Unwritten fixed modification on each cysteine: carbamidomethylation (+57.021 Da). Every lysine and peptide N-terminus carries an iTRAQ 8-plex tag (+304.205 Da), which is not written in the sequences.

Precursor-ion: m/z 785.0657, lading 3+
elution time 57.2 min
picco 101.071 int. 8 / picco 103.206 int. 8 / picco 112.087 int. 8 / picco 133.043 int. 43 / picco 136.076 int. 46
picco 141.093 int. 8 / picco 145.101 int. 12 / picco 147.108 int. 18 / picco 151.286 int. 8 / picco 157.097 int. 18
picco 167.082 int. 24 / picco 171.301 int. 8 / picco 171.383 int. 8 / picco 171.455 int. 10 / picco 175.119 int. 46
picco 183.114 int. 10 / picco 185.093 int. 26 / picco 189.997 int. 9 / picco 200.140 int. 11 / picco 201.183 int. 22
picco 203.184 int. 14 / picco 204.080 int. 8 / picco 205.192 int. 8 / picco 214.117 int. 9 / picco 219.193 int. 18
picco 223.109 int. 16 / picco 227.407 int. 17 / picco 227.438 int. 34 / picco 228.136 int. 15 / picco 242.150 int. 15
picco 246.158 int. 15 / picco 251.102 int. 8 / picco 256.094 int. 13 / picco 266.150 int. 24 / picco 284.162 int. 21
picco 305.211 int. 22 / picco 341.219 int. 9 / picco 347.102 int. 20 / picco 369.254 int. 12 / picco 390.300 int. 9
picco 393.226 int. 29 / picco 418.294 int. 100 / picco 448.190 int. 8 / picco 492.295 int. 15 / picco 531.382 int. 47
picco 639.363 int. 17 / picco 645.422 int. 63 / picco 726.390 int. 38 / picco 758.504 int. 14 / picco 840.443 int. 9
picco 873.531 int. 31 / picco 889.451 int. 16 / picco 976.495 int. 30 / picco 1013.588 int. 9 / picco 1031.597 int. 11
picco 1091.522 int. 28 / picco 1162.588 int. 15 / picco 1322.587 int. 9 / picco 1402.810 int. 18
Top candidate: LLNLDGTCADSYSFVFAR
P(correct): 0.99
Other contenders: -
Chemical formula: C98[13C]7H161N26[15N]O32S
Mass error: +1.1 ppm
Matched intensity: 62%
Assignments: {"418.294": "b1", "645.422": "b3", "531.382": "b2", "175.119": "y1", "136.076": "Y immonium", "133.043": "C(cam) immonium", "726.390": "y6", "873.531": "b5", "976.495": "y8", "393.226": "y3", "1091.522": "y9", "305.211": "intact tag", "347.102": "internal-CAD", "639.363": "y5", "889.451": "y7", "223.109": "internal-SY-28", "228.136": "internal-LN", "492.295": "y4", "246.158": "y2", "758.504": "b4", "200.140": "internal-LN-28", "1031.597": "b7", "341.219": "internal-LNL", "1322.587": "y11", "1013.588": "b7-18", "390.300": "a1", "112.087": "R-17 immonium", "251.102": "internal-SY"}

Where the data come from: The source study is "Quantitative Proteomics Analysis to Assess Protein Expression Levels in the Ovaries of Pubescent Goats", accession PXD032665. Sample organism: Capra hircus. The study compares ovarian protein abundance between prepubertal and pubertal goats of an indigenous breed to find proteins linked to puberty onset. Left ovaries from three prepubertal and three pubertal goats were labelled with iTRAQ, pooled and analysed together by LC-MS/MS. The sample: strain: Anhui white goat; material: ovary; itraq mix: prepubertal and pubertal ovaries. Proteolytic enzyme: trypsin. Measured on Q Exactive HF.